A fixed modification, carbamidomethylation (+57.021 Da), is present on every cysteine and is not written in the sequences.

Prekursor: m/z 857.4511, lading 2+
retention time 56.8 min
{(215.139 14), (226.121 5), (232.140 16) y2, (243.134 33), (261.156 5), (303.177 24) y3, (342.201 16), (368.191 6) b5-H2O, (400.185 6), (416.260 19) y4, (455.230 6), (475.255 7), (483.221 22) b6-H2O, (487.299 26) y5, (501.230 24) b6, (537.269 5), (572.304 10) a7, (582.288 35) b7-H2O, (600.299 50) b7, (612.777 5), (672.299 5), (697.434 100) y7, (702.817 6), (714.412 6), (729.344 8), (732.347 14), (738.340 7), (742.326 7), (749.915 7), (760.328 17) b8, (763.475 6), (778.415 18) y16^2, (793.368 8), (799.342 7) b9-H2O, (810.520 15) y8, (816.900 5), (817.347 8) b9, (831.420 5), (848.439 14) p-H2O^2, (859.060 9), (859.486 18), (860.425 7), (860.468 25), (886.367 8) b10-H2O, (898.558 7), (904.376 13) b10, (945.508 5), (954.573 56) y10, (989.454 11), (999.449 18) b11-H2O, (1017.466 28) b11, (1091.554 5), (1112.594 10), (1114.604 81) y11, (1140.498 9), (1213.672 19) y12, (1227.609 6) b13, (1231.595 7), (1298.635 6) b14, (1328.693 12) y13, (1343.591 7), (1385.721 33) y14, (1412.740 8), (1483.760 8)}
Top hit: TGGLGDVCGSLPIALAGR
Conf.: 0.99
Formula: C72H124N22O24S
Share of listed intensity explained: 68%
Bond coverage: 13 of 17
Neutral mass: 1712.888 Da
Order not shown by the fragments: T1-G2, G3-L4, P12-I13, G17-R18

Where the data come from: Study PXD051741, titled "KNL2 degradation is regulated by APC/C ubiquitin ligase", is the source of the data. Species sampled: Arabidopsis thaliana. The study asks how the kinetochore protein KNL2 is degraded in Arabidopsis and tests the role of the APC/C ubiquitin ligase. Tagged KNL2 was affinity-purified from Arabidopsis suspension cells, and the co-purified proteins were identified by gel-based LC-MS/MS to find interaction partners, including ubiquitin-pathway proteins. Experimental condition: extract: IgG bead affinity purification, in-gel tryptic digest. Digestion was done with trypsin. Acquisition instrument: maXis.